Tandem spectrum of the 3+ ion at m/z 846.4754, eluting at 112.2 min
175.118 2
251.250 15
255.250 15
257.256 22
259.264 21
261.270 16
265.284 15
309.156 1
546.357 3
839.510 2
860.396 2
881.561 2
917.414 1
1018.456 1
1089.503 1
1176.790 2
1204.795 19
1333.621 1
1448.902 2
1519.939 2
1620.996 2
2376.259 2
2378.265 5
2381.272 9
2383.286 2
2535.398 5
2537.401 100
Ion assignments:
2537.40,precursor
1204.80,b6
546.36,b5^2
1621.00,b10
839.51,b11^2
881.56,b3
1448.90,b8
175.12,y1
860.40,y7
1519.94,b9
1176.79,a6
917.41,y8
1018.46,y9
1333.62,y12
1089.50,y10
Peptide: (+304.21)-SGK(+304.21)PLLPFATGPPTEC(+57.02)TR
Estimated confidence: fairly confident, 90%
Calculated monoisotopic mass: 2536.3969 Da
Explained intensity: 53%
Bonds covered: 8 of 17
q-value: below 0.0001
Organism: Cricetulus griseus
Neutral mass: 2536.404 Da

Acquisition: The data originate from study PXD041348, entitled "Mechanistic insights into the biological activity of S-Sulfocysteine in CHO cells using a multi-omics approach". The origin of the sample is Cricetulus griseus. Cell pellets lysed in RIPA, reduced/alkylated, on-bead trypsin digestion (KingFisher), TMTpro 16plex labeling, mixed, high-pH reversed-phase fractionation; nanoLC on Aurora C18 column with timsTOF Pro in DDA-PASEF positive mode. Experimental condition: run type: fraction series; strain: CHO-K1 GS; material: cells; extract: tryptic peptides, high pH reversed-phase fraction; fraction: fraction 4. The peptides result from digestion with trypsin. Run on timsTOF Pro.